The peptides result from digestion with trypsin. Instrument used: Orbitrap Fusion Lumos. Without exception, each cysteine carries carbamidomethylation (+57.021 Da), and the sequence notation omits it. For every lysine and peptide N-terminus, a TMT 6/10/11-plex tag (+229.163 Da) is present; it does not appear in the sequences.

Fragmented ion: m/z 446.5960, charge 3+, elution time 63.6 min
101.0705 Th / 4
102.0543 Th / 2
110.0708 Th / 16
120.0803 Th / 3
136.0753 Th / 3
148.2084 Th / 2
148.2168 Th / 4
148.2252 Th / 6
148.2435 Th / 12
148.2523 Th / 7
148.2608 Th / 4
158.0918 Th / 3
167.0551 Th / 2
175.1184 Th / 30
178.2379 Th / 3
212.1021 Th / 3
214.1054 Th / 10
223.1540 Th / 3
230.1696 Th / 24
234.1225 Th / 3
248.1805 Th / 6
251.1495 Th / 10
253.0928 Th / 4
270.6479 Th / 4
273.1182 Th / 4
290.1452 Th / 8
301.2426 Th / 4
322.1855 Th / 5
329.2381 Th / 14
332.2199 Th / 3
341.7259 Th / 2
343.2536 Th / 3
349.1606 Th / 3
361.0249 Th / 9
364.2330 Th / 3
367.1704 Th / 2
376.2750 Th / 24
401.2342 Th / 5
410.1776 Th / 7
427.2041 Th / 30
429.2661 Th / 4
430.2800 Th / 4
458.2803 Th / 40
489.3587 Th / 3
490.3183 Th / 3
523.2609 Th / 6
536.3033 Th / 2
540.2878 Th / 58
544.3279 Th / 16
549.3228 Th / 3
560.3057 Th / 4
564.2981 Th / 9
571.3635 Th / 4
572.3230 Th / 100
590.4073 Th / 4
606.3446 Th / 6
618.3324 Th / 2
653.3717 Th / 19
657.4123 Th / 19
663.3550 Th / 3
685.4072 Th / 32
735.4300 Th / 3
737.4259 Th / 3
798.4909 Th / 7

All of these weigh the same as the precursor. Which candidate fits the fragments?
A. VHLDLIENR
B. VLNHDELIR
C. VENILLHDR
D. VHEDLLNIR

C

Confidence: 0.99
Assigned peaks:
b3 572.3230
y4 540.2878
b2 458.2803
b4 685.4072
y1 175.1184
y3 427.2041
whole tag 230.1696
a4 657.4123
y5 653.3717
a3 544.3279
imm(H) 110.0708
b1 329.2381
int(LH) 251.1495
y3(2+) 214.1054
y2 290.1452
b5 798.4909
y3-17 410.1776
y4-17 523.2609
a1 301.2426
int(HD) 253.0928
y2-17 273.1182
y4(2+) 270.6479
y1-17 158.0918
int(LH-28) 223.1540
int(LLH) 364.2330
imm(E) 102.0543